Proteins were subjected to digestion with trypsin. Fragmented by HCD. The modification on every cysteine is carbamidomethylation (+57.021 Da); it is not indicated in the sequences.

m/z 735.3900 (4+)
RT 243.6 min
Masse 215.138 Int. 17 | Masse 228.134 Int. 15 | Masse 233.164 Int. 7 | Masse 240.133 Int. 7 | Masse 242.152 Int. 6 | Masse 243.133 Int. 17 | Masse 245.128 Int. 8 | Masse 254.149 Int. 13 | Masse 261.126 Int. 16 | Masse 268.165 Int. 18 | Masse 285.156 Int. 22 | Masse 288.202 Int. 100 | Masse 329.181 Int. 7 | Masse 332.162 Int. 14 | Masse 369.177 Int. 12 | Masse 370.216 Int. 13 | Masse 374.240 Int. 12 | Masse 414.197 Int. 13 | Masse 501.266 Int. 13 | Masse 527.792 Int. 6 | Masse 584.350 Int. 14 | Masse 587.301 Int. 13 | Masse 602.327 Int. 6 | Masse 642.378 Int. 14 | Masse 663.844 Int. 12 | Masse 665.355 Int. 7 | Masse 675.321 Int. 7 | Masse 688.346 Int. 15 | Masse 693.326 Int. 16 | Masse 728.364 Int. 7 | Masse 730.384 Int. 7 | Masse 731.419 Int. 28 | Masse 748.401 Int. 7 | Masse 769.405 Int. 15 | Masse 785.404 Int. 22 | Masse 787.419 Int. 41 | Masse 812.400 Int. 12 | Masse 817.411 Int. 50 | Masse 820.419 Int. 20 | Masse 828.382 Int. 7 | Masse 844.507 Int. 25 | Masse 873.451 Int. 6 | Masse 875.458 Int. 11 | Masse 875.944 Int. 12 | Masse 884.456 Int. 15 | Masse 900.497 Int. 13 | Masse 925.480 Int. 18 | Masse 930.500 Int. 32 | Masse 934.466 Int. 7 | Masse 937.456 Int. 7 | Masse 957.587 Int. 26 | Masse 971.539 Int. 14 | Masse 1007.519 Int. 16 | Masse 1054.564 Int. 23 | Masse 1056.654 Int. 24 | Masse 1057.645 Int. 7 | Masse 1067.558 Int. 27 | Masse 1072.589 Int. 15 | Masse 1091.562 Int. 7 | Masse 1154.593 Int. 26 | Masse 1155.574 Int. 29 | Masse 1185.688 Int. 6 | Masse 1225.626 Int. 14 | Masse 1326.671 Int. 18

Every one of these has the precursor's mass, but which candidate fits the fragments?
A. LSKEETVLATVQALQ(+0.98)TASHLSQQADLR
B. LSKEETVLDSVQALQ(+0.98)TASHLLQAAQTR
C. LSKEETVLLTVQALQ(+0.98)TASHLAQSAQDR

Candidate A, LSKEETVLATVQALQ(+0.98)TASHLSQQADLR. Counting the matched b and y ions gives 19 for A, 5 for B and 5 for C.

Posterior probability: 95%
Ions assigned: 288.202 -> y2 | 817.411 -> y7 | 787.419 -> b7 | 930.500 -> y8 | 1067.558 -> y9 | 1154.593 -> y10 | 1054.564 -> b10-H2O | 820.419 -> y15²⁺ | 1326.671 -> y12 | 925.480 -> y17-NH3²⁺ | 243.133 -> internal LQ(+0.98) | 215.138 -> internal LQ(+0.98)-CO | 228.134 -> internal VQ | 769.405 -> b7-H2O | 884.456 -> y16²⁺ | 1072.589 -> b10 | 688.346 -> b6 | 1225.626 -> y11 | 971.539 -> b9 | 900.497 -> b8 | 587.301 -> b5 | 875.944 -> y16-NH3²⁺ | 663.844 -> y12²⁺ | 875.458 -> y16-H2O²⁺ | 329.181 -> internal TVQ | 730.384 -> y6 | 728.364 -> y13²⁺ | 527.792 -> b10-H2O²⁺ | 602.327 -> y5